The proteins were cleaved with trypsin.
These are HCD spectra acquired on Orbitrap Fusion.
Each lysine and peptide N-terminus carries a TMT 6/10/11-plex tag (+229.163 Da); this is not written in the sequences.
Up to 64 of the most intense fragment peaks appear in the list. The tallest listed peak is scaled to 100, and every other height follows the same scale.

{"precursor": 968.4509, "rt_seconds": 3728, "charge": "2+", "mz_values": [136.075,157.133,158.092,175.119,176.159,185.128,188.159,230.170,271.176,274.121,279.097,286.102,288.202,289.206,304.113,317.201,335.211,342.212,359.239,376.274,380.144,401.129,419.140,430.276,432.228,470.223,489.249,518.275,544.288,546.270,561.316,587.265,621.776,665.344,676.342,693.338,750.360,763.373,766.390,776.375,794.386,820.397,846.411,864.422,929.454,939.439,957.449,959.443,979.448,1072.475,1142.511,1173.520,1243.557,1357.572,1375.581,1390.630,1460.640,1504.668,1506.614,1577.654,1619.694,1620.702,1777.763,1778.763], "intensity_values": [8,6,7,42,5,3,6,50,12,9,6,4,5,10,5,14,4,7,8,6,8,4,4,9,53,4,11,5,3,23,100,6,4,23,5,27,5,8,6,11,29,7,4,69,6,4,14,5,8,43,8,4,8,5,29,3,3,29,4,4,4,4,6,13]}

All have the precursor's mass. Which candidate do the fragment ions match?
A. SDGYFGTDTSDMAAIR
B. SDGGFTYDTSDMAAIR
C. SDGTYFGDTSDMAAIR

B
Matched b and y ions stand at 20 for A, 26 for B and 20 for C.

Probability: 0.99
Assignments:
* 175.119 = y1
* 288.202 = y2
* 359.239 = y3
* 430.276 = y4
* 561.316 = y5
* 676.342 = y6
* 763.373 = y7
* 864.422 = y8
* 979.448 = y9
* 1142.511 = y10
* 1243.557 = y11
* 1390.630 = y12
* 1504.668 = y14
* 1619.694 = y15
* 317.201 = b1
* 432.228 = b2
* 489.249 = b3
* 546.270 = b4
* 693.338 = b5
* 794.386 = b6
* 957.449 = b7
* 1072.475 = b8
* 1173.520 = b9
* 1375.581 = b11
* 1506.614 = b12
* 1577.654 = b13
* 158.092 = y1-NH3
* 271.176 = y2-NH3
* 342.212 = y3-NH3
* 544.288 = y5-NH3
* 846.411 = y8-H2O
* 776.375 = b6-H2O
* 939.439 = b7-H2O
* 1357.572 = b11-H2O
* 289.206 = a1
* 518.275 = a4
* 665.344 = a5
* 766.390 = a6
* 929.454 = a7
* 959.443 = precursor-H2O 2+
* 157.133 = int AI-CO
* 185.128 = int AI
* 274.121 = int MAA
* 279.097 = int YD
* 286.102 = int DTS-H2O
* 304.113 = int DTS
* 380.144 = int TYD
* 419.140 = int DTSD
* 136.075 = imm. Y
* 230.170 = tag ion
* 1620.702 = y15 13C